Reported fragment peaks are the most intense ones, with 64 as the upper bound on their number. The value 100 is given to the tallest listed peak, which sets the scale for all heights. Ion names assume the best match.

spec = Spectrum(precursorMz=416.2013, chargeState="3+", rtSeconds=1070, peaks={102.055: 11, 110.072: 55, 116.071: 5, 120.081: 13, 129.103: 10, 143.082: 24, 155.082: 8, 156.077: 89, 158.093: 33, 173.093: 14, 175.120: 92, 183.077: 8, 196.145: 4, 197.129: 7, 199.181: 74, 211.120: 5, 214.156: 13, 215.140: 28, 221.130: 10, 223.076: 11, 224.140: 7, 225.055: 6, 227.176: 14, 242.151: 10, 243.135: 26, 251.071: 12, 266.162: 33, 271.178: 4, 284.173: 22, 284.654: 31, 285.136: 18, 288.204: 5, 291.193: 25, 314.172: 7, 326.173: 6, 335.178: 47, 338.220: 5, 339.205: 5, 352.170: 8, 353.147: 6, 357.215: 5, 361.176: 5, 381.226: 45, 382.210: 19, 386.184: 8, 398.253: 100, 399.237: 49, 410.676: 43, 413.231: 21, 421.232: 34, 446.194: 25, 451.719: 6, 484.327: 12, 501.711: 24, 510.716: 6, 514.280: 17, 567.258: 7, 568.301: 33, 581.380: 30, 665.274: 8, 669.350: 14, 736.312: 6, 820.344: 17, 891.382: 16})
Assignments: {"immonium E": 102.055, "immonium H": 110.072, "immonium F": 120.081, "y1": 156.077, "a2": 199.181, "y3²⁺": 211.120, "internal-LE-CO": 215.140, "b2": 227.176, "internal-LE": 243.135, "y2-H2O": 266.162, "y2": 284.173, "y4²⁺": 284.654, "internal-FH": 285.136, "internal-LEA": 314.172, "y5-H2O²⁺": 326.173, "y5²⁺": 335.178, "internal-TFH": 386.184, "y6²⁺": 410.676, "internal-FHK": 413.231, "y3": 421.232, "y7²⁺": 446.194, "y8-H2O²⁺": 501.711, "y8²⁺": 510.716, "internal-TFHK": 514.280, "y9²⁺": 567.258, "y4": 568.301, "y5": 669.350, "y6": 820.344, "y7": 891.382}
First choice: LLEAC[+47.9847]TFHKH
Est. probability: 0.90
Lower-ranked matches: n/a
Elemental formula: C54H83N15O17S
Monoisotopic mass: 1245.5812 Da
Mass error: +0.7 ppm
Matched intensity: 54%
Protein match: Serotransferrin (Tf, Q921I1)
Position in protein: 688-697
Taxon: Mus musculus
Neutral mass: 1245.582 Da

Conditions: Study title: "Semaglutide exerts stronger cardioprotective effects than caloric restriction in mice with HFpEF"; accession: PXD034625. Sample origin: Mus musculus. Sample conditions: material: blood plasma. Cleavage enzyme: trypsin. The method of fragmentation was HCD.